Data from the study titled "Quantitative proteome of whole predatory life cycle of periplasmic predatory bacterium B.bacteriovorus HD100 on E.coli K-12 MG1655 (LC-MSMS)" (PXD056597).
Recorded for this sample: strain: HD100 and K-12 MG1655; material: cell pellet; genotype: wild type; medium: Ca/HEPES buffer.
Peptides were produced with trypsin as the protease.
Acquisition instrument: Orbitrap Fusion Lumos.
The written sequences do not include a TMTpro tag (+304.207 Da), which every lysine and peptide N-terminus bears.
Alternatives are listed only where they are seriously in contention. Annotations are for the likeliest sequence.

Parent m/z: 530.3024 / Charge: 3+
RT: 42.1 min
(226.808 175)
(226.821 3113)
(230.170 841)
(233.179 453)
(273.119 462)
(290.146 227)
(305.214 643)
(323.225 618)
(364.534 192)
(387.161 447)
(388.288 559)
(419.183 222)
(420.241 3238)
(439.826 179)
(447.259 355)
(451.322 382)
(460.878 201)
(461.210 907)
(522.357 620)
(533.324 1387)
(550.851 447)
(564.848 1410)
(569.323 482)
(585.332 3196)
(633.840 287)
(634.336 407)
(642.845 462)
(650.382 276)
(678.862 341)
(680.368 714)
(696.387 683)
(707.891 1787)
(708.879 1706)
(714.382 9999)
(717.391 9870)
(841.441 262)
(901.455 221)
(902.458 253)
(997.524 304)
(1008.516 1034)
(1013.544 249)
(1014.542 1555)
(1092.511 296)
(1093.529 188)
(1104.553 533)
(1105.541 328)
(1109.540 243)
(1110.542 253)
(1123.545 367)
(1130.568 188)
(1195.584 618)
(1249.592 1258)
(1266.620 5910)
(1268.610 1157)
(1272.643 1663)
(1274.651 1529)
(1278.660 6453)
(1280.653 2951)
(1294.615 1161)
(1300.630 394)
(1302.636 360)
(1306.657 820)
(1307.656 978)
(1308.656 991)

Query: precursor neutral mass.
Using (m/z − 1.00728) × 3, the mass is 1587.885 Da.

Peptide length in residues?
It contains 8 residues.

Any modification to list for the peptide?
Modifications to report: none.

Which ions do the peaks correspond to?
mz,ion
273.12,y2-NH3
290.15,y2
305.21,tag ion
387.16,y3-NH3
420.24,b1
447.26,y5^2+
461.21,y4
533.32,b2
564.85,b4^2+
585.33,y7^2+
650.38,b6^2+
696.39,b3
707.89,b7^2+

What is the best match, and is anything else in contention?
1) DLYKGNDR (confident, 99%)

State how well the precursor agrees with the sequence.
The computed m/z is 530.3028; the error is therefore -0.8 ppm.